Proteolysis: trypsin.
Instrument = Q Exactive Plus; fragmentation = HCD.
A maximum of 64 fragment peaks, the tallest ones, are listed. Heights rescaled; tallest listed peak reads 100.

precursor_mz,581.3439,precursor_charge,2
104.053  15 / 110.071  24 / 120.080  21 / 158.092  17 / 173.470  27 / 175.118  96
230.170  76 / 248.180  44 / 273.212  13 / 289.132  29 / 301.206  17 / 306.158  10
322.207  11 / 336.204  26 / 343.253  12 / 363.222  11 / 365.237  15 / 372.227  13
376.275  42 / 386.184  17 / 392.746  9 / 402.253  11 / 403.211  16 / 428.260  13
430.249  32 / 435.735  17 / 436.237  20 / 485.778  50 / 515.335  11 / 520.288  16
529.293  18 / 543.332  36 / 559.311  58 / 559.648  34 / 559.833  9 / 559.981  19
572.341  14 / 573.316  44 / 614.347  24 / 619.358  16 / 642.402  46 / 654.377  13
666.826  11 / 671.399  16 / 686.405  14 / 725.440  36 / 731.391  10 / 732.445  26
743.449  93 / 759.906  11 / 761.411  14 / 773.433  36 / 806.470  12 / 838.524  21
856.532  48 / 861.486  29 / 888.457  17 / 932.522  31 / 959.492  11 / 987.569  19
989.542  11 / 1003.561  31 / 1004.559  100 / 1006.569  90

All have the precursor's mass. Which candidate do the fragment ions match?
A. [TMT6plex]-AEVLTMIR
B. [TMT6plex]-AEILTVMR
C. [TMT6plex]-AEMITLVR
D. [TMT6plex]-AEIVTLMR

D, [TMT6plex]-AEIVTLMR.

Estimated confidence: 99%
Peak identities:
mz,ion
104.053,imm M
158.092,y1-NH3
175.118,y1
230.170,whole tag
273.212,a1
289.132,y2-NH3
301.206,b1
306.158,y2
402.253,a2
430.249,b2
515.335,a3
520.288,y4
543.332,b3
572.341,parent-H2O++
619.358,y5
642.402,b4
725.440,b5-H2O
732.445,y6
743.449,b5
838.524,b6-H2O
856.532,b6
861.486,y7
987.569,b7
Likely co-fragmented peptide: [TMT6plex]-RGVELADSLGLPMR, charge 3, m/z 581.66; its peaks: y3 403.211, y5 573.316, b4 671.399, y6 686.405, y7 773.433, y8 888.457, y9 959.492